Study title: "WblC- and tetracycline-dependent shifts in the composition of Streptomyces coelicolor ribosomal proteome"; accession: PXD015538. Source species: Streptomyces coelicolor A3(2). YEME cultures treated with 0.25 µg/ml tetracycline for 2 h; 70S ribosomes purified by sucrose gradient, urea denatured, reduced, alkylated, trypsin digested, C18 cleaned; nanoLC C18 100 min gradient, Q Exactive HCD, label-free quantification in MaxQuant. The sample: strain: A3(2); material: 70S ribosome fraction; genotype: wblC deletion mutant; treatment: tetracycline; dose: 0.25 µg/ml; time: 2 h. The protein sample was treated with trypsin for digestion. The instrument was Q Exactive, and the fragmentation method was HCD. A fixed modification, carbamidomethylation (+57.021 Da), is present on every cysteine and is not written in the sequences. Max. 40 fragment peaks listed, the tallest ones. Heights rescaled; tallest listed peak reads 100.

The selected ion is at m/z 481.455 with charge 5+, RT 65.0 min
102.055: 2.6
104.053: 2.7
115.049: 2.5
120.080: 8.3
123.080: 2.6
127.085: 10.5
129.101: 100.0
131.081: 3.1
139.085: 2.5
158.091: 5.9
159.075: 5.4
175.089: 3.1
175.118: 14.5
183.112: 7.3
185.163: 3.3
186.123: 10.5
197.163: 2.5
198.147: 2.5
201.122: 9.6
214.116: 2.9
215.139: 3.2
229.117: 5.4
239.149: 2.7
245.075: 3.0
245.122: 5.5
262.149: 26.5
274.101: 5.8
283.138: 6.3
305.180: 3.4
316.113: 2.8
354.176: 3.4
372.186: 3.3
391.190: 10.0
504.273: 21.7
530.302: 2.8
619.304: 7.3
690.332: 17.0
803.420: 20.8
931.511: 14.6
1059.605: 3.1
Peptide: GGVLDGKAMSADEIKKLADLESR - very strong
Modified residues: none; Molecular formula: C101H175N29O36S; Cleavages seen: 11 of 22; Protein match: Large ribosomal subunit protein uL10 (rplJ, P41103); Residues: 107-129; Taxon: Streptomyces coelicolor
Peak annotations:
Imm-E: 102.055
Imm-M: 104.053
b2: 115.049
SA-CO internal: 131.081
y1-NH3: 158.091
SA internal: 159.075
y1: 175.118
a3: 186.123
LD-CO internal: 201.122
b3: 214.116
LD internal: 229.117
DE internal: 245.075
y2-NH3: 245.122
y2: 262.149
SAD internal: 274.101
ADE internal: 316.113
DGKA internal: 372.186
y3: 391.190
y4: 504.273
y9++: 530.302
y5: 619.304
y6: 690.332
y7: 803.420
y8: 931.511
y9: 1059.605